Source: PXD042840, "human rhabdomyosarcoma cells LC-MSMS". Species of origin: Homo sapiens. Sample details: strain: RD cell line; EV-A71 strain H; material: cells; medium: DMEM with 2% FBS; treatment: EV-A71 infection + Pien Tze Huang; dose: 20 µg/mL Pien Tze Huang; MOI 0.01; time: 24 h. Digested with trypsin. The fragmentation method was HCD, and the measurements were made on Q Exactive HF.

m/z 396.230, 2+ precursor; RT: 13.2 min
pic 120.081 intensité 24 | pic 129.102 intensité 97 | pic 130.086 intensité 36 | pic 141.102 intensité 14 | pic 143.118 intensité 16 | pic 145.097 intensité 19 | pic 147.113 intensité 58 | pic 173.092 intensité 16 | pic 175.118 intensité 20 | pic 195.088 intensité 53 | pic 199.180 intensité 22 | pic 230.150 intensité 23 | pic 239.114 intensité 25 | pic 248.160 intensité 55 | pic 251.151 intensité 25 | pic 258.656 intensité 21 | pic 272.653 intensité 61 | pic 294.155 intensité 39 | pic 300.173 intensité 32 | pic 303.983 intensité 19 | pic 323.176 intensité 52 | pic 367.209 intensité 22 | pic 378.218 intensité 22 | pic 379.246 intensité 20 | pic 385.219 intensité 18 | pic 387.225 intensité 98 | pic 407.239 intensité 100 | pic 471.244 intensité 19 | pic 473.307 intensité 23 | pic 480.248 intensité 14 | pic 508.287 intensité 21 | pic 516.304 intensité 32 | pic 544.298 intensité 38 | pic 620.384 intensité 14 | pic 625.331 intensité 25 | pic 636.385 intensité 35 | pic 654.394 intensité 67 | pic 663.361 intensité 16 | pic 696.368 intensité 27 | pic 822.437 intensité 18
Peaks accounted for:
- b4, 407.239
- prec-H2O++, 387.225
- y1-H2O, 129.102
- y6, 654.394
- b5++, 272.653
- y1, 147.113
- y2, 248.160
- b2, 195.088
- b6++, 323.176
- b3, 294.155
- b5, 544.298
- y1-NH3, 130.086
- y6-H2O, 636.385
- a5, 516.304
- int. LH, 251.151
- int. HT, 239.114
- y2-H2O, 230.150
- y3-H2O, 367.209
- a4, 379.246
- y3, 385.219
Best candidate: HGVLHTK
How sure: 99%
Also possible: nothing close
Molecular formula: C35H58N12O9
Monoisotopic mass: 790.4450 Da
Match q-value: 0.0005
Source protein: 5'-3' exonuclease PLD3 (PLD3, Q8IV08)
Location: 197-203
Residues whose order the peaks leave open: none